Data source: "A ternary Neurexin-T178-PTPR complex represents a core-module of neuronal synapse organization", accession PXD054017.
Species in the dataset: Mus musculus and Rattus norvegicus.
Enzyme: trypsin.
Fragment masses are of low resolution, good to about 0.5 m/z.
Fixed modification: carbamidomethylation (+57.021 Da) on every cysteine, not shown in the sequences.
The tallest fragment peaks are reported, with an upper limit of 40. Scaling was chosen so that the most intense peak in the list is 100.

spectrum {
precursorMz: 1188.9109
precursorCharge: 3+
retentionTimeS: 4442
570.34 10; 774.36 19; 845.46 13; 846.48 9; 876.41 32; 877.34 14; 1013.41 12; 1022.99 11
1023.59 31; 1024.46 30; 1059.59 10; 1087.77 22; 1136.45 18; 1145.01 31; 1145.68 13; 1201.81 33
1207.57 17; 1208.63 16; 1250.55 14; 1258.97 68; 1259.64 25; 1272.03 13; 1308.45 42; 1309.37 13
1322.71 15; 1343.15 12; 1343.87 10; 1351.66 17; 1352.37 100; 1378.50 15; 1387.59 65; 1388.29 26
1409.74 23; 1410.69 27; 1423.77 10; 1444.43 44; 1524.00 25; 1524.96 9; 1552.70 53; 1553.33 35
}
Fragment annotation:
ion	m/z
y7	876.41
y8	1023.59
y10	1207.57
y11	1322.71
y12	1409.74
y19++	1087.77
y20++	1145.01
y22++	1258.97
y23++	1308.45
y24++	1351.66
y25++	1387.59
y27++	1524.00
y28++	1552.70
b24++	1272.03
b7-H2O	774.36
b8-H2O	845.46
b12-H2O	1259.64
y7 isotope	877.34
Candidate sequences:
- EGFQGCLASVDLNGRLPDLISDALFCNGQIER (prob. 90%)
Modifications: only the fixed ones | Formula: C152H242N44O51S2 | Precursor error: -0.8 ppm | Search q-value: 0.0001 | Measured neutral mass: 3563.711 Da | Residues whose order the peaks leave open: E1-Q4, C6-L7, D11-L12, G14-I20, A23-L24, C26-R32